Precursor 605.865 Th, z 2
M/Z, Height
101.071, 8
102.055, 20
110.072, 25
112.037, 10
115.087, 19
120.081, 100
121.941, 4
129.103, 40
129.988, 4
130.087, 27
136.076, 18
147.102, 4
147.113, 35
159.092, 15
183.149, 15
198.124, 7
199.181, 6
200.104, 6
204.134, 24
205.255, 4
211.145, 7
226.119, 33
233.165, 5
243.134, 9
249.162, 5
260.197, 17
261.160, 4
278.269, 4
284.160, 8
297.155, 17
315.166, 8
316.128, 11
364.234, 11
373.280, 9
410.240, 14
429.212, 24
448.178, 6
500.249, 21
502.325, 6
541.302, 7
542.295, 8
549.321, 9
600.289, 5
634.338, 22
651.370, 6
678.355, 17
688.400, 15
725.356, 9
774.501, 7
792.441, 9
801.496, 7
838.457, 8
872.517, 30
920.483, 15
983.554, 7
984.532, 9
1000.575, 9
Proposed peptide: LPQAIWELIK
Posterior probability: 0.99
Runners-up: n/a
PTMs: none
Formula: C59H95N13O14
Matched intensity: 46%
Bonds covered: 9 of 9
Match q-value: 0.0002
Source protein: Protein translocase subunit SecY (secY, S5ZR08)
Observed mass: 1209.715 Da
Stretches of unproven order: none
Assigned peaks:
101.071 → Q immonium
102.055 → E immonium
129.103 → y1-H2O
130.087 → y1-NH3
147.113 → y1
159.092 → W immonium
183.149 → a2
211.145 → b2
260.197 → y2
297.155 → internal-PQA
373.280 → y3
410.240 → b4
429.212 → internal-IWE
500.249 → internal-AIWE
502.325 → y4
542.295 → internal-IWEL
549.321 → y9 2+
688.400 → y5
801.496 → y6
838.457 → b7
872.517 → y7
983.554 → y8-NH3
1000.575 → y8
Likely co-fragmented peptide: IIHGEGALEFLSTLEGK (3+, m/z 605.33): y2 204.134, b3 364.234, y6 634.338, b7 678.355, b9 920.483

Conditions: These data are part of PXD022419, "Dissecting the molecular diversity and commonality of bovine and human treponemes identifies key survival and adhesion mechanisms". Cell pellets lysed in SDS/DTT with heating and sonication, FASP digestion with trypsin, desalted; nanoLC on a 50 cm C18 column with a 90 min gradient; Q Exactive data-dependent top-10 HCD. The sample: organism: Treponema pedis; material: cell pellet. The digest was prepared with trypsin. Spectra were acquired on Q Exactive.